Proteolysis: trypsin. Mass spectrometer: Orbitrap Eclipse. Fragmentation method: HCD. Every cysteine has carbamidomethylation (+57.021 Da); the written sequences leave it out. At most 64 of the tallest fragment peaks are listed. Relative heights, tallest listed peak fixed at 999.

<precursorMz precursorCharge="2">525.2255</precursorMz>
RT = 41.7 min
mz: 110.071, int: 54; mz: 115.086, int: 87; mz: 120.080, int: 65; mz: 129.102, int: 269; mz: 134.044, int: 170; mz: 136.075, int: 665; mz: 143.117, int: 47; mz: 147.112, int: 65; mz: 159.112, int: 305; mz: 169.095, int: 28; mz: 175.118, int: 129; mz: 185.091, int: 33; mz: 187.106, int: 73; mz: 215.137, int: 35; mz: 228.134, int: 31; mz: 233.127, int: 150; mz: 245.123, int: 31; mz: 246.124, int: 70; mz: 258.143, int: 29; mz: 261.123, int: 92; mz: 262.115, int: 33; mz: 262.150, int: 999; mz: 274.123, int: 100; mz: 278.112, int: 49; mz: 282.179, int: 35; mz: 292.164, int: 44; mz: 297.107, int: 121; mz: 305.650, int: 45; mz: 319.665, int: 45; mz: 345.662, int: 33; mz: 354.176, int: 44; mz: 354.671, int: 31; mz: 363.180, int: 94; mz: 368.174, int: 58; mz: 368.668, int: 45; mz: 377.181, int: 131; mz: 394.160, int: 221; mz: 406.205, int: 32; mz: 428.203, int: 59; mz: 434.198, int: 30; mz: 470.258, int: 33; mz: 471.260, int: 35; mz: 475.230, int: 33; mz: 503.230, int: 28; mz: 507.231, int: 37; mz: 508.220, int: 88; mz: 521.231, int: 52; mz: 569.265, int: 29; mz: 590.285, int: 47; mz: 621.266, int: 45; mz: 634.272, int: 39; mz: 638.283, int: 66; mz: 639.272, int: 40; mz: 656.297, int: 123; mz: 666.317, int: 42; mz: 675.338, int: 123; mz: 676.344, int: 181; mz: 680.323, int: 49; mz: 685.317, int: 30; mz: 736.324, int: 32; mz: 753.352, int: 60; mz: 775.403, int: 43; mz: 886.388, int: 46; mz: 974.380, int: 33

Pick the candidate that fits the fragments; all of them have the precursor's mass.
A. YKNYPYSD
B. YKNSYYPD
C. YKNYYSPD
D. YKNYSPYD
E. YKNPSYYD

Candidate D, YKNYSPYD. Match counts for b and y ions: 6 for A, 6 for B, 5 for C, 10 for D and 8 for E.

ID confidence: 0.90
Fragment matches: 136.075 -> Imm-Y, 394.160 -> y3, 134.044 -> y1, 377.181 -> b6++, 656.297 -> b5, 297.107 -> y2, 638.283 -> b5-H2O, 753.352 -> b6, 368.174 -> b6-H2O++, 886.388 -> y7, 368.668 -> b6-NH3++, 292.164 -> b2, 639.272 -> b5-NH3, 736.324 -> b6-NH3, 406.205 -> b3, 569.265 -> b4